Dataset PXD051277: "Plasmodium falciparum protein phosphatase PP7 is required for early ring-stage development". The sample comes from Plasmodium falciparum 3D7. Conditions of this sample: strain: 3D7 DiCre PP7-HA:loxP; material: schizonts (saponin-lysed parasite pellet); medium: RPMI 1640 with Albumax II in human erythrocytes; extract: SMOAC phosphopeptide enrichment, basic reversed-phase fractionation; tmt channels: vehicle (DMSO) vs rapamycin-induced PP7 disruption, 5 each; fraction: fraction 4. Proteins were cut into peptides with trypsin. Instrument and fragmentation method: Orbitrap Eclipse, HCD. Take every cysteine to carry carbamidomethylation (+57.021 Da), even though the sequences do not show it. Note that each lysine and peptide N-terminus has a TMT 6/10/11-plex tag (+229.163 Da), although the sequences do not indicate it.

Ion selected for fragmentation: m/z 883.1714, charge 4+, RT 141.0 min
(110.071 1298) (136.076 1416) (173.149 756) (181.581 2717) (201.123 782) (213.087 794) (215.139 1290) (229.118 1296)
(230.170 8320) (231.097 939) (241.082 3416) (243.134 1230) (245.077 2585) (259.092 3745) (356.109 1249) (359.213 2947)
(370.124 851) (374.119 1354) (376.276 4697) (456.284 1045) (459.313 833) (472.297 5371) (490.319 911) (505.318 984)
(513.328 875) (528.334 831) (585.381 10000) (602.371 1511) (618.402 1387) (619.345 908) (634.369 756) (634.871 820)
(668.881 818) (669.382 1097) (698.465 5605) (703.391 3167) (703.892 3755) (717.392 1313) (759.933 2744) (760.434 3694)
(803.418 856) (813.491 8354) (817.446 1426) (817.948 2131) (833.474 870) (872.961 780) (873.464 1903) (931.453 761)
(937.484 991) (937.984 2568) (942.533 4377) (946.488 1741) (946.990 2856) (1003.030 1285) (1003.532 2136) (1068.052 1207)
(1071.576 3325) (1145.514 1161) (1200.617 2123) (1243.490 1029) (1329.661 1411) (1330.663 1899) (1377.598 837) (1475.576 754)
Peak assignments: 376.28 [y1 +K], 505.32 [y2 +E], 618.40 [y3 +L], 456.28 [y5++ +HR], 634.37 [y8++ +NEI], 359.21 [b1 +E], 472.30 [b2 +L], 585.38 [b3 +I], 698.47 [b4 +I], 813.49 [b5 +D], 942.53 [b6 +E], 1071.58 [b7 +E], 1200.62 [b8 +E], 1329.66 [b9 +E], 668.88 [y9-H3PO4++], 356.11 [internal DEE-H2O], 374.12 [internal DEE], 110.07 [imm. H], 230.17 [intact tag], 634.87 [y8++ isotope], 669.38 [y9-H3PO4++ isotope], 1330.66 [b9 isotope]
Top candidate: ELIIDEEEELEEDIS[Phospho]S[Phospho]NEIHRLEK
ID confidence: 99%
Intensity explained: 51%; Bond coverage: 14 of 23; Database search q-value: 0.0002; Source protein: Calponin homology domain-containing protein, putative (PF3D7_1447800, Q8IKZ7); Protein positions: 1066-1089